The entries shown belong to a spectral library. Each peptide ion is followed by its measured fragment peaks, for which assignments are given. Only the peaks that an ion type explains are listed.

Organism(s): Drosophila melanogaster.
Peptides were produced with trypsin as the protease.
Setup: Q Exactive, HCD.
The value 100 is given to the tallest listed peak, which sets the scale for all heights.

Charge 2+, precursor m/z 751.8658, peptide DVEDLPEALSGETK
102.06 [9.3] imm E; 129.10 [14.7] y1-H2O; 130.09 [5.6] y1-NH3; 147.11 [9.0] y1
159.08 [5.2] int(GE-CO); 183.11 [4.1] int(LS-H2O); 187.07 [4.7] int(GE); 187.11 [100.0] a2
199.11 [5.5] int(PE-CO); 201.12 [10.5] int(LS); 211.11 [4.3] int(VE-H2O); 215.10 [66.7] b2
217.08 [5.9] int(ED-CO); 227.07 [7.5] int(ED-H2O); 227.10 [9.7] int(PE); 229.12 [10.4] int(VE)
245.08 [21.8] int(ED); 248.16 [12.4] y2; 298.14 [16.5] int(PEA); 344.14 [22.5] b3
411.22 [6.6] int(LPEA); 434.22 [14.3] y4; 441.16 [4.2] b4-H2O; 459.17 [36.4] b4
466.24 [11.1] y9++; 498.25 [3.7] int(PEALS); 521.26 [24.1] y5; 634.34 [11.6] y6
705.38 [14.8] y7; 834.42 [7.0] y8; 913.46 [6.9] y9-H2O; 931.47 [96.6] y9
1044.56 [8.4] y10; 1159.59 [8.5] y11; 1288.62 [4.4] y12
Chance of being right: 0.99